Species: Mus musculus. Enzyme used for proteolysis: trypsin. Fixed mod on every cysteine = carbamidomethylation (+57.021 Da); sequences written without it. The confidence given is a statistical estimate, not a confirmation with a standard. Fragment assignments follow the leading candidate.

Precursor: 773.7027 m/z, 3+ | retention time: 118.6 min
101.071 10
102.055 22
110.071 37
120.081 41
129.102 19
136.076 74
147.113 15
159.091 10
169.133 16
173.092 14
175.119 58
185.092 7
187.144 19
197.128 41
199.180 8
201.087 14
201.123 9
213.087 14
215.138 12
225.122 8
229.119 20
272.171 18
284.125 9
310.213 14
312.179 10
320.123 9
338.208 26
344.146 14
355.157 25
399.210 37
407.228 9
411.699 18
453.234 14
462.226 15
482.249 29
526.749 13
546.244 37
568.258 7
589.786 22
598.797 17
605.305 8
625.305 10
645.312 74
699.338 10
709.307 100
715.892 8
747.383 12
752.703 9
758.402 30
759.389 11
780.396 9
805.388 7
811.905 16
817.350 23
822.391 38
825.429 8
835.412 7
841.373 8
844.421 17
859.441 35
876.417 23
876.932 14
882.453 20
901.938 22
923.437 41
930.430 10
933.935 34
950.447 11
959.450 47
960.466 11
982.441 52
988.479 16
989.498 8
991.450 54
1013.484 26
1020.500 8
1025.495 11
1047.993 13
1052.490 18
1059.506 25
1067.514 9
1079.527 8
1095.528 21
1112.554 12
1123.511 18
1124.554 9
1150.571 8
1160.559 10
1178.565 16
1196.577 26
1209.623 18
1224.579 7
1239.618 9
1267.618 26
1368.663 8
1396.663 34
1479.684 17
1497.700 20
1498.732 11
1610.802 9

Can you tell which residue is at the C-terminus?
Arginine, R.

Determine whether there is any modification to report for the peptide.
Yes. To be listed: cyclisation to pyroglutamate on the N-terminus and oxidation on M16.

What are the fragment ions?
* 175.119 = y1 +R
* 312.179 = y2 +H
* 399.210 = y3 +S
* 546.244 = y4 +M(ox)
* 709.307 = y5 +Y
* 355.157 = y5^2
* 822.391 = y6 +L
* 411.699 = y6^2
* 923.437 = y7 +T
* 462.226 = y7^2
* 1052.490 = y8 +E
* 526.749 = y8^2
* 1123.511 = y9 +A
* 1224.579 = y10 +T
* 747.383 = y12^2 +RI
* 811.905 = y13^2 +E
* 876.417 = y14^2 +E
* 933.935 = y15^2 +D
* 991.450 = y16^2 +D
* 1047.993 = y17^2 +L
* 225.122 = b2 +(pyro)-QL
* 338.208 = b3 +L
* 453.234 = b4 +D
* 568.258 = b5 +D
* 982.441 = b8 +EER
* 1095.528 = b9 +I
* 1196.577 = b10 +T
* 598.797 = b10^2
* 1267.618 = b11 +A
* 1396.663 = b12 +E
* 1497.700 = b13 +T
* 1610.802 = b14 +L
* 482.249 = y4-64
* 645.312 = y5-64
* 859.441 = y7-64
* 988.479 = y8-64
* 844.421 = y14-64^2
* 901.938 = y15-64^2
* 959.450 = y16-64^2
* 1178.565 = b10-18
* 589.786 = b10-18^2
* 625.305 = b11-18^2
* 1479.684 = b13-18
* 197.128 = a2
* 310.213 = a3
* 1239.618 = a11
* 1368.663 = a12
* 173.092 = TA internal
* 187.144 = IT-28 internal
* 201.087 = AE internal
* 201.123 = LD-28 internal
* 215.138 = IT internal
* 229.119 = LD internal
* 344.146 = LDD internal
* 101.071 = imm(Q)
* 102.055 = imm(E)
* 110.071 = imm(H)
* 136.076 = imm(Y)

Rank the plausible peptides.
#1 (pyro)-QLLDDEERITAETLYM(ox)SHR - 99%

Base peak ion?
The ion y5 accounts for m/z 709.307: the last 5 residues (YMSHR), charge 1+.

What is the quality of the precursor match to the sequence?
That is an error of +0.6 ppm, since the calculated m/z is 773.7022.

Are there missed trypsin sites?
The sequence shows 1: after R8.